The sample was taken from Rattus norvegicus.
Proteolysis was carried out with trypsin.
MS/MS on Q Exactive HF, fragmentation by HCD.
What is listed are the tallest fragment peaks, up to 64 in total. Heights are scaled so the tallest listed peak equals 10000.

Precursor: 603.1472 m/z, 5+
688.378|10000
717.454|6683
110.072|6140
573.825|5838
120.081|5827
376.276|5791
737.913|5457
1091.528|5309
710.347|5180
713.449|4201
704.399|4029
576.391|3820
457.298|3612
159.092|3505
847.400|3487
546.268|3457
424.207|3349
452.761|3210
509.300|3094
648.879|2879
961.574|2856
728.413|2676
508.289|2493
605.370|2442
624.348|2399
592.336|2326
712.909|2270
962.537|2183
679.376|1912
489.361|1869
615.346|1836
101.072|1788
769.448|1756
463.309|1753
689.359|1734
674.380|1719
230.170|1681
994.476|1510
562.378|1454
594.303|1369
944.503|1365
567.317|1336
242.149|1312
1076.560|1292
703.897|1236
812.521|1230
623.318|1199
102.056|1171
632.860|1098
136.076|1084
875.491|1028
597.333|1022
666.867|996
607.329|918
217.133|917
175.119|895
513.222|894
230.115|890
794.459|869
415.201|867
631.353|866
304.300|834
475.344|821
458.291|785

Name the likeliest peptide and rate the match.
[+229.1629]-SDK[+229.1629]DLETQVIQLNEQVHSLK[+229.1629], probability 99%

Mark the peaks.
376.276 -> y1, 489.361 -> y2, 576.391 -> y3, 713.449 -> y4, 812.521 -> y5, 592.336 -> y8^2, 648.879 -> y9^2, 712.909 -> y10^2, 769.448 -> y11^2, 452.761 -> b4^2, 509.300 -> b5^2, 573.825 -> b6^2, 624.348 -> b7^2, 688.378 -> b8^2, 737.913 -> b9^2, 794.459 -> b10^2, 703.897 -> y10-18^2, 704.399 -> y10-17^2, 615.346 -> b7-18^2, 679.376 -> b8-18^2, 230.115 -> internal-TQ, 242.149 -> internal-IQ, 101.072 -> imm(Q), 102.056 -> imm(E), 110.072 -> imm(H), 230.170 -> tag ion
Probably co-isolated: [+229.1629]-VQFIPFHSDLGYR (3+, m/z 603.33): 175.119 -> y1, 457.298 -> b2, 508.289 -> y4, 623.318 -> y5, 710.347 -> y6, 717.454 -> b4, 961.574 -> b6, 994.476 -> y8, 1091.528 -> y9